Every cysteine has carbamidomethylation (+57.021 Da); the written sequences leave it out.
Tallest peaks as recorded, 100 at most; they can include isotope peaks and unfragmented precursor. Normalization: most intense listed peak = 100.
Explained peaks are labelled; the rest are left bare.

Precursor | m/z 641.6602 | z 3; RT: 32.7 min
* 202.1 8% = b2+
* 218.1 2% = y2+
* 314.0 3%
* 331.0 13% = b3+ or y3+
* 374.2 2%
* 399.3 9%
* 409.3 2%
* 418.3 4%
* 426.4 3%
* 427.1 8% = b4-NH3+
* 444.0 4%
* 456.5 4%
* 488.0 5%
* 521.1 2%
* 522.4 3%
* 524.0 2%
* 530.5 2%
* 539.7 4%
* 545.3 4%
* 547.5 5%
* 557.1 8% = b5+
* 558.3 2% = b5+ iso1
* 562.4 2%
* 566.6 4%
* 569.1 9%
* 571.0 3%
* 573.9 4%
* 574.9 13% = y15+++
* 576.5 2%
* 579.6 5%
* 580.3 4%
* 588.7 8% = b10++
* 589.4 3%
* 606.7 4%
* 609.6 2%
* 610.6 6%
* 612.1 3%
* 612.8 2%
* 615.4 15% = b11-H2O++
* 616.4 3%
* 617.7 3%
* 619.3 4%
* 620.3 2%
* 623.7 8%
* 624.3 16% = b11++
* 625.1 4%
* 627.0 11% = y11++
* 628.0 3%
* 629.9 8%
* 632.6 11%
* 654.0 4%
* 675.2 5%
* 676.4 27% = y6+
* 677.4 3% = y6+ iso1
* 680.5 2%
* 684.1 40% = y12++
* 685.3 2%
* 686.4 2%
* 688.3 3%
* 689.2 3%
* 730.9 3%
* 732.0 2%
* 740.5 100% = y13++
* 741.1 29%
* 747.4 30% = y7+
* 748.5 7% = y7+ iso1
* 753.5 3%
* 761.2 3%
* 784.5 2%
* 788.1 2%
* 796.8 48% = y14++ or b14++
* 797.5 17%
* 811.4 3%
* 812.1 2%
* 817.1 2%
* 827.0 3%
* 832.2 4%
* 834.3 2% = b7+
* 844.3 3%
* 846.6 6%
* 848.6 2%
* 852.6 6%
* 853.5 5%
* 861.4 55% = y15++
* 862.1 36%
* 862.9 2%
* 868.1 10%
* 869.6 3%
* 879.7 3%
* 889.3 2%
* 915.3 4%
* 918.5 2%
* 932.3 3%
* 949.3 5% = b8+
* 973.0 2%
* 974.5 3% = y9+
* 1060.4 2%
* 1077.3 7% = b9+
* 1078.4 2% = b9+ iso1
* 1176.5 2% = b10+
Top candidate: SNEILNYDKVAEESLAK (confidence 99%)
PTMs: none; Calculated mass: 1921.9633 Da; Error: -2.3 ppm; Share of listed intensity explained: 56%; Backbone bonds with an ion: 10 of 16; Taxon: Acetobacterium wieringae; Neutral mass: 1921.959 Da; Order taken from the database: S1-N2, E3-I4, E12-L15, A16-K17

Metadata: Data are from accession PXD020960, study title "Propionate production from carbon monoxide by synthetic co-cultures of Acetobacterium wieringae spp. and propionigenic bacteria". Species listed for the study: Acetobacterium wieringae and Anaerotignum neopropionicum DSM 3847. The sample: strain: Acetobacterium wieringae strain JM + Anaerotignum neopropionicum DSM 3847; material: cell pellet; treatment: carbon monoxide with 20 mM acetate; medium: basal medium with 1 mM formate, 0.1 g/L yeast extract, 20 mM acetate, CO/N2/CO2 (50:30:20) headspace; time: day 15; extract: SDS lysate, in-gel trypsin digest; fraction: gel slice 2. The proteins underwent trypsin digestion. The instrument was LTQ Orbitrap, and the fragmentation method was CID. MS2 resolution: low (0.5 m/z tolerance).